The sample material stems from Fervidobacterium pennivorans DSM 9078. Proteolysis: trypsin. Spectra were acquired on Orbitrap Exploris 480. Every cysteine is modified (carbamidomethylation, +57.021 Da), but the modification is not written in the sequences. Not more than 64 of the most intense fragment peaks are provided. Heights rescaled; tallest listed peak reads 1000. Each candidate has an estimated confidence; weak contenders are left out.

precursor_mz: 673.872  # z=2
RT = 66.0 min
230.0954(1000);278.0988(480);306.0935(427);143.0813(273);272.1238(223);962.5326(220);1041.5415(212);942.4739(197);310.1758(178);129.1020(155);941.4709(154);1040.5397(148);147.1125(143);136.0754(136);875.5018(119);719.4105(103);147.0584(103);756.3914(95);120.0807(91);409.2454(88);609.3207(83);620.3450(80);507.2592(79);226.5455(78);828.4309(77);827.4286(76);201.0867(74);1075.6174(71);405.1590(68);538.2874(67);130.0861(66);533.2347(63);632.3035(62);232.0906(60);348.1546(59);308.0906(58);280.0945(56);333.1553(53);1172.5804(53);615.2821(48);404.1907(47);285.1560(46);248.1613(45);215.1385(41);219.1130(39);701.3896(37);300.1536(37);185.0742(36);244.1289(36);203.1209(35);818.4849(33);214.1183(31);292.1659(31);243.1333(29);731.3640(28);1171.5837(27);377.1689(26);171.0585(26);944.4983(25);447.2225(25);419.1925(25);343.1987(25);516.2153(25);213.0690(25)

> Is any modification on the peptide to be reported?
No, nothing to report.

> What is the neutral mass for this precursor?
In daltons, 1345.729, from (m/z − 1.00728) × 2.

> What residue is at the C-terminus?
Lysine, symbol K.

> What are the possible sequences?
AAELSGVVLCVTK
How sure: high

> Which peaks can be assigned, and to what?
- 129.1020: y_1-H2O
- 130.0861: y_1-NH3
- 143.0813: b_2
- 147.1125: y_1
- 244.1289: a_3
- 248.1613: y_2
- 272.1238: b_3
- 343.1987: int(SGVV)
- 507.2592: y_4
- 620.3450: y_5
- 719.4105: y_6
- 818.4849: y_7
- 875.5018: y_8
- 962.5326: y_9
- 1075.6174: y_10

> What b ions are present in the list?
b2 and b3.

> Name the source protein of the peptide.
DRTGG domain-containing protein (Ferpe_1759, H9UE69), residues 84 to 96.

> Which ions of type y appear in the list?
y1, y2, y4, y5, y6, y7, y8, y9 and y10.